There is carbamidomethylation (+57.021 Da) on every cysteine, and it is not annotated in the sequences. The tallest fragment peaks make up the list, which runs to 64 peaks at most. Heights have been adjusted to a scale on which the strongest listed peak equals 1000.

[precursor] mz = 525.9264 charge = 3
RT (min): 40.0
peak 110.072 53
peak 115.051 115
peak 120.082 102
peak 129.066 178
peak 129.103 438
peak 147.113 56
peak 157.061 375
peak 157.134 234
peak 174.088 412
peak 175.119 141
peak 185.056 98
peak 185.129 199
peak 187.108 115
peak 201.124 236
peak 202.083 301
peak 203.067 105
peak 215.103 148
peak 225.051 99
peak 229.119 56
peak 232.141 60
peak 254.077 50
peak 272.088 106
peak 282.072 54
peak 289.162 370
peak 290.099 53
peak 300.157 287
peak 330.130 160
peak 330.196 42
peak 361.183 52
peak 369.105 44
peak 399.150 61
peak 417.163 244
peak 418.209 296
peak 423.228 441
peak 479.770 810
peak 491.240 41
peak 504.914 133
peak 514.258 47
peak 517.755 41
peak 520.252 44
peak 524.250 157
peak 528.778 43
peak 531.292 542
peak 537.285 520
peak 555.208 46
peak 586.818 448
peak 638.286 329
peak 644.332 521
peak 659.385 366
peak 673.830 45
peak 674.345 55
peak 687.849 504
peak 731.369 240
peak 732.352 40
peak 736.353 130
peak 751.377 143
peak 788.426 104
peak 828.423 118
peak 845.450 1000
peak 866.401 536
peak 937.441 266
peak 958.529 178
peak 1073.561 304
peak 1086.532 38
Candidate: NSSDVDIGEKIENR (prob. 99%)
Mods: none
Formula: C63H106N20O27
Theoretical neutral mass: 1574.7536 Da
Intensity explained: 69%
Bond coverage: 13 of 13
Source protein: Shugoshin 2 (SGO2, Q562F6)
Protein positions: 419-432
Measured neutral mass: 1574.757 Da
Fragment ions:
174.088,a2
175.119,y1
185.056,b2-NH3
187.108,internal DV-CO
201.124,internal DI-CO
202.083,b2
203.067,internal SD
215.103,internal DV
229.119,internal DI
272.088,b3-NH3
289.162,y2
290.099,internal SSD
300.157,internal IGE
330.130,internal DVD
330.196,y5²⁺
417.163,internal SDVD
418.209,y3
423.228,y7²⁺
479.770,y8²⁺
514.258,y4-NH3
520.252,p-NH3³⁺
531.292,y4
537.285,y9²⁺
586.818,y10²⁺
644.332,y11²⁺
659.385,y5
687.849,y12²⁺
731.369,y13²⁺
788.426,y6
828.423,y7-NH3
845.450,y7
958.529,y8
1073.561,y9

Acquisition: Source species: Homo sapiens. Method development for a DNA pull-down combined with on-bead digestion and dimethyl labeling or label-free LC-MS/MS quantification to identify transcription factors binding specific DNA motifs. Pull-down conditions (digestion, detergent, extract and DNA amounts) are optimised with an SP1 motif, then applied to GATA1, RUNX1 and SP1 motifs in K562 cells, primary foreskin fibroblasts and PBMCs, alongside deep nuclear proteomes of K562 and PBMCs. Sample conditions: treatment: SP1 motif DNA; method: label-free; reduction/alkylation: TCEP and MMTS. For digestion, trypsin was used. Fragmentation type: HCD.